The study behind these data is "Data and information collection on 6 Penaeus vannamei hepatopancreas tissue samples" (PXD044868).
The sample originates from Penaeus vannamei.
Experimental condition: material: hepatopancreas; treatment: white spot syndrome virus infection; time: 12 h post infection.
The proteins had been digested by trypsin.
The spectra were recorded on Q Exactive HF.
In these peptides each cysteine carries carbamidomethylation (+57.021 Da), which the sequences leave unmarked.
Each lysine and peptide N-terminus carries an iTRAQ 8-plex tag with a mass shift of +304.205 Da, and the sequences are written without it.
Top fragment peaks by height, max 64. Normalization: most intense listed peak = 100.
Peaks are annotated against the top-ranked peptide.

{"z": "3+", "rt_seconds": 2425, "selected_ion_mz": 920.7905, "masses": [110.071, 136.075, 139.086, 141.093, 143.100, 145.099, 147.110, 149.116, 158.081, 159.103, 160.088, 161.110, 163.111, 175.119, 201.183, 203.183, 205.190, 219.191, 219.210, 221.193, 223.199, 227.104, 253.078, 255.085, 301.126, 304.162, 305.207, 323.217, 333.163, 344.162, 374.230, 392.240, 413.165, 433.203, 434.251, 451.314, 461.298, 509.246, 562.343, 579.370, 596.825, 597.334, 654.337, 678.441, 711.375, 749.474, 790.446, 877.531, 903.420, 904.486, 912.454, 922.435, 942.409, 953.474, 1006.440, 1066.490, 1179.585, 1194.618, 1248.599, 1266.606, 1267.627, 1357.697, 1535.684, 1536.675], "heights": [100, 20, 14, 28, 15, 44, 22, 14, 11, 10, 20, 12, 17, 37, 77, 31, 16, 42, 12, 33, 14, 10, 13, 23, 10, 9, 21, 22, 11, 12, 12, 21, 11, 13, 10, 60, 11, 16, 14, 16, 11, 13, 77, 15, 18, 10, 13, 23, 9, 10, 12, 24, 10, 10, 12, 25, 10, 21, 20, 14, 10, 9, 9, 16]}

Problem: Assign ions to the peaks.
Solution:
451.314 y1
579.370 y2
678.441 y3
749.474 y4
877.531 y6
1194.618 y9
1357.697 y10
392.240 b1
654.337 b3
1066.490 b7
1179.585 b8
1266.606 b9
942.409 b14++
1006.440 b16++
562.343 y2-NH3
1248.599 b9-H2O
413.165 internal DPEA
110.071 imm. H
136.075 imm. Y

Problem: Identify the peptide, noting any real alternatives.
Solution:
* SFDPEADLSHYSDDGAAVQK	high, 99%